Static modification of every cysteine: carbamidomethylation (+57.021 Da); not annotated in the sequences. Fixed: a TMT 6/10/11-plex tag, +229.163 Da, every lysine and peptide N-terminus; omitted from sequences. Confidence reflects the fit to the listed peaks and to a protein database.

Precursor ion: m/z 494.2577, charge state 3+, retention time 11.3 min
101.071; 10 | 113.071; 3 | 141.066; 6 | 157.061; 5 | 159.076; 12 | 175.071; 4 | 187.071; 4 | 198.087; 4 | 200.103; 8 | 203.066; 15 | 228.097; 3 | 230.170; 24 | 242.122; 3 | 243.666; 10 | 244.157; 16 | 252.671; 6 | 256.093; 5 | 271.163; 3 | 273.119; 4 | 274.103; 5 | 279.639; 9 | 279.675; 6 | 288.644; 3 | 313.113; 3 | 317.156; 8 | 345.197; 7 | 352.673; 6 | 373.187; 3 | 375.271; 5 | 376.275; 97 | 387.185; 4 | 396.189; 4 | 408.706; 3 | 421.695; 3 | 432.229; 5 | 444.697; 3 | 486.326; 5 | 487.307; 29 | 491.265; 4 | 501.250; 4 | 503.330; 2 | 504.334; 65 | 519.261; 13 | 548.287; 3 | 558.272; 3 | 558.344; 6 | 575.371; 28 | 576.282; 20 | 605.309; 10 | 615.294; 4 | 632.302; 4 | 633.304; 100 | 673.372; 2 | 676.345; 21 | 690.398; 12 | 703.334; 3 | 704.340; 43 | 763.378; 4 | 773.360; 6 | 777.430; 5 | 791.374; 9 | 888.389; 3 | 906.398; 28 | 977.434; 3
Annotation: y1 at 376.28, y2 at 504.33, y2^2+ at 252.67, y3 at 575.37, y4 at 690.40, y5 at 777.43, b1 at 345.20, b2 at 432.23, b3 at 519.26, b4 at 576.28, b5 at 633.30, b6 at 704.34, b7 at 791.37, b8 at 906.40, b9 at 977.43, y2-18 at 486.33, y2-17 at 487.31, y2-17^2+ at 244.16, y3-17 at 558.34, y3-17^2+ at 279.68, y4-17 at 673.37, b3-18 at 501.25, b4-18 at 558.27, b5-18 at 615.29, b7-18 at 773.36, b8-18 at 888.39, a3 at 491.27, a4 at 548.29, a5 at 605.31, a6 at 676.35, a7 at 763.38, internal-AS-18 at 141.07, internal-SS-18 at 157.06, internal-AS at 159.08, internal-SS at 175.07, internal-DA at 187.07, internal-AQ at 200.10, internal-SD at 203.07, internal-ASD-18 at 256.09, internal-SGGA at 273.12, internal-ASD at 274.10, imm(Q) at 101.07, intact tag at 230.17
Leading candidate: DSSGGASDAQK
ID confidence: high
Other possibilities: nothing close
Modified residues: only the fixed ones | Molecular formula: C54[13C]8H103N15[15N]2O24 | Precursor mass error: -3.9 ppm | Bond coverage: 10 of 10 | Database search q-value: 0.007 | Protein match: Hemocyanin subunit 6 (K4EJG5) | Observed mass: 1479.751 Da | Peptide ends: one end was not made by the enzyme

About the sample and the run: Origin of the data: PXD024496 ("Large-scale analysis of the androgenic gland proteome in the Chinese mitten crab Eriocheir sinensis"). Sample origin: Eriocheir sinensis. Experimental condition: material: androgenic gland. Proteins were digested with trypsin. The peptide ions were fragmented by HCD; the mass spectrometer was Q Exactive HF.